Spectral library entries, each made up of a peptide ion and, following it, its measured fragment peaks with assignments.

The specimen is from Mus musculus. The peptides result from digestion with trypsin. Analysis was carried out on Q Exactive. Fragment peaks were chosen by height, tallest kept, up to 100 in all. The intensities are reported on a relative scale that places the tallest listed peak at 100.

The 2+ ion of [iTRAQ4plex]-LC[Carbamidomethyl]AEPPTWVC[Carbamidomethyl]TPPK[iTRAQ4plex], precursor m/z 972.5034
#1 m/z 485.321 intensiteit 100 (y3)
#2 m/z 388.267 intensiteit 68 (y2)
#3 m/z 291.215 intensiteit 63 (y1)
#4 m/z 618.304 intensiteit 47 (b4)
#5 m/z 145.109 intensiteit 39 (cleaved tag)
#6 m/z 418.223 intensiteit 34 (b2)
#7 m/z 489.261 intensiteit 32 (b3)
#8 m/z 258.193 intensiteit 23 (b1)
#9 m/z 159.092 intensiteit 22 (imm. W)
#10 m/z 482.239 intensiteit 18 (PPTW internal)
#11 m/z 398.250 intensiteit 18
#12 m/z 590.308 intensiteit 14 (a4)
#13 m/z 230.198 intensiteit 13 (a1)
#14 m/z 553.313 intensiteit 13
#15 m/z 454.244 intensiteit 12
#16 m/z 296.160 intensiteit 12 (PPT internal)
#17 m/z 581.309 intensiteit 11 (PPTWV internal)
#18 m/z 878.356 intensiteit 11
#19 m/z 492.257 intensiteit 10
#20 m/z 529.230 intensiteit 9
#21 m/z 461.266 intensiteit 9 (a3)
#22 m/z 175.119 intensiteit 9
#23 m/z 110.071 intensiteit 8
#24 m/z 586.369 intensiteit 8 (y4)
#25 m/z 292.178 intensiteit 8
#26 m/z 390.228 intensiteit 8 (a2)
#27 m/z 715.357 intensiteit 8 (b5)
#28 m/z 650.333 intensiteit 7
#29 m/z 278.150 intensiteit 7 (PPT-H2O internal)
#30 m/z 746.399 intensiteit 7 (y5)
#31 m/z 327.215 intensiteit 6
#32 m/z 199.107 intensiteit 6 (PT internal)
#33 m/z 385.186 intensiteit 5 (PTW internal)
#34 m/z 363.214 intensiteit 5
#35 m/z 467.310 intensiteit 5 (y3-H2O)
#36 m/z 814.393 intensiteit 5
#37 m/z 845.469 intensiteit 5 (y6)
#38 m/z 370.257 intensiteit 4 (y2-H2O)
#39 m/z 171.113 intensiteit 4 (PT-CO internal)
#40 m/z 133.043 intensiteit 4 (imm. C(cam))
#41 m/z 288.135 intensiteit 4 (TW internal)
#42 m/z 456.259 intensiteit 4
#43 m/z 367.177 intensiteit 4 (PTW-H2O internal)
#44 m/z 464.262 intensiteit 4
#45 m/z 515.295 intensiteit 4
#46 m/z 227.102 intensiteit 4 (EP internal)
#47 m/z 756.437 intensiteit 4
#48 m/z 195.113 intensiteit 4 (PP internal)
#49 m/z 484.255 intensiteit 4 (PTWV internal)
#50 m/z 500.298 intensiteit 4
#51 m/z 324.130 intensiteit 4
#52 m/z 136.075 intensiteit 4
#53 m/z 542.342 intensiteit 4
#54 m/z 181.097 intensiteit 4 (PT-H2O internal)
#55 m/z 218.059 intensiteit 4
#56 m/z 260.139 intensiteit 4 (TW-CO internal)
#57 m/z 469.199 intensiteit 3
#58 m/z 145.114 intensiteit 3
#59 m/z 126.055 intensiteit 3
#60 m/z 438.213 intensiteit 3
#61 m/z 913.464 intensiteit 3 (b7)
#62 m/z 824.380 intensiteit 3
#63 m/z 861.329 intensiteit 3
#64 m/z 713.342 intensiteit 3
#65 m/z 464.228 intensiteit 3
#66 m/z 637.380 intensiteit 3
#67 m/z 895.445 intensiteit 3 (b7-H2O)
#68 m/z 265.116 intensiteit 3
#69 m/z 126.091 intensiteit 3
#70 m/z 1170.557 intensiteit 3
#71 m/z 1366.479 intensiteit 3
#72 m/z 232.075 intensiteit 3 (C[Carbamidomethyl]A internal)
#73 m/z 392.170 intensiteit 3
#74 m/z 130.065 intensiteit 3
#75 m/z 264.183 intensiteit 3
#76 m/z 432.136 intensiteit 3
#77 m/z 286.155 intensiteit 3 (WV internal)
#78 m/z 733.371 intensiteit 3
#79 m/z 459.202 intensiteit 3
#80 m/z 341.831 intensiteit 3
#81 m/z 1496.536 intensiteit 3
#82 m/z 120.081 intensiteit 3
#83 m/z 295.431 intensiteit 3
#84 m/z 232.142 intensiteit 3
#85 m/z 228.181 intensiteit 3
#86 m/z 277.902 intensiteit 3
#87 m/z 1008.564 intensiteit 3
#88 m/z 274.122 intensiteit 2
#89 m/z 849.860 intensiteit 2
#90 m/z 341.128 intensiteit 2
#91 m/z 361.117 intensiteit 2 (C[Carbamidomethyl]AE internal)
#92 m/z 295.175 intensiteit 2
#93 m/z 133.061 intensiteit 2
#94 m/z 179.248 intensiteit 2
#95 m/z 205.644 intensiteit 2
#96 m/z 273.166 intensiteit 2
#97 m/z 173.072 intensiteit 2
#98 m/z 197.127 intensiteit 2
#99 m/z 372.143 intensiteit 2
#100 m/z 126.944 intensiteit 2
Confidence: confident, 99%